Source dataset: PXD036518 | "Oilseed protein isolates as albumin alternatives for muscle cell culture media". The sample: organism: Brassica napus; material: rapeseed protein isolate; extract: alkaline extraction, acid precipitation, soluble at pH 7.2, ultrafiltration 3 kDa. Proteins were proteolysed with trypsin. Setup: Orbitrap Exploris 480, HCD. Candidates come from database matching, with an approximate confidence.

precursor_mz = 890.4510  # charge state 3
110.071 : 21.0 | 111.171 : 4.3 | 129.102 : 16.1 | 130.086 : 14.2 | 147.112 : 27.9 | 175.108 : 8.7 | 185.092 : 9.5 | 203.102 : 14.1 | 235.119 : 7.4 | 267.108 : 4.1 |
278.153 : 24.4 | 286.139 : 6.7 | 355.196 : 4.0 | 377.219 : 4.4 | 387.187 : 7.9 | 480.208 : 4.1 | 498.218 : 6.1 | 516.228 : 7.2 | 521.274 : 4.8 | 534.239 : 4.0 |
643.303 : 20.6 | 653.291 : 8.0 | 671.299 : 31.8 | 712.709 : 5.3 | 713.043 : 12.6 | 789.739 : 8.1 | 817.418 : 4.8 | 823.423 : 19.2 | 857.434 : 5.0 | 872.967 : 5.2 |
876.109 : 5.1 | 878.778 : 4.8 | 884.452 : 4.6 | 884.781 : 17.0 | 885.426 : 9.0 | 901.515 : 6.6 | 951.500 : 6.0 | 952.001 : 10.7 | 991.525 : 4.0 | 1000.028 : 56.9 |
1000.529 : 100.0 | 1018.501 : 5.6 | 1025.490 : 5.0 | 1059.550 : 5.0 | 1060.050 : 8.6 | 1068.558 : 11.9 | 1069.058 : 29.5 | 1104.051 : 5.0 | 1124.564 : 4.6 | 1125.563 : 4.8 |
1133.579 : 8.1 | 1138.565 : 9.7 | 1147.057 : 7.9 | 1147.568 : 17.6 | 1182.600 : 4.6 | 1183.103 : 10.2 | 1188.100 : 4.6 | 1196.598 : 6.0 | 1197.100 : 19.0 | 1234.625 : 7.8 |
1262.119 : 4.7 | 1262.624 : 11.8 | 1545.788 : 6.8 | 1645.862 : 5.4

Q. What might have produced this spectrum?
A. {"TTTTEHPSAVVEETERPGIIGSVMK": "confident, 99%"}

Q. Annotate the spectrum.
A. immonium H = 110.071, y1-H2O+ = 129.102, y1-NH3+ = 130.086, y1+ = 147.112, a2+ = 175.108, b2-H2O+ = 185.092, b2+ = 203.102, internal HP = 235.119, internal EH = 267.108, y2+ = 278.153, b3-H2O+ = 286.139, internal PSAV = 355.196, y3+ = 377.219, b4-H2O+ = 387.187, b5-H2O+ = 516.228, y5+ = 521.274, b5+ = 534.239, a6+ = 643.303, b6-H2O+ = 653.291, b6+ = 671.299, parent-H2O+++ = 884.452, parent-NH3+++ = 884.781, y9+ = 901.515, y18++ = 951.500, y18++ 13C = 952.001, y19++ = 1000.028, y19++ 13C = 1000.529, b19++ = 1018.501, b10+ = 1025.490, y20-H2O++ = 1059.550, y20-NH3++ = 1060.050, y20++ = 1068.558, y20++ 13C = 1069.058, b11+ = 1124.564, b11+ 13C = 1125.563, b22++ = 1147.057, b22++ 13C = 1147.568, b23++ = 1196.598, b24++ = 1262.119, b24++ 13C = 1262.624, y14+ = 1545.788

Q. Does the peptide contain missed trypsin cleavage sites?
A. No, none.

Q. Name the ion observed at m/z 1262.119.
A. m/z 1262.119: b24++, the first 24 residues (TTTTEHPSAVVEETERPGIIGSVM), charge 2+.

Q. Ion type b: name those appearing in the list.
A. b2, b5, b6, b10, b11, b19, b22, b23 and b24.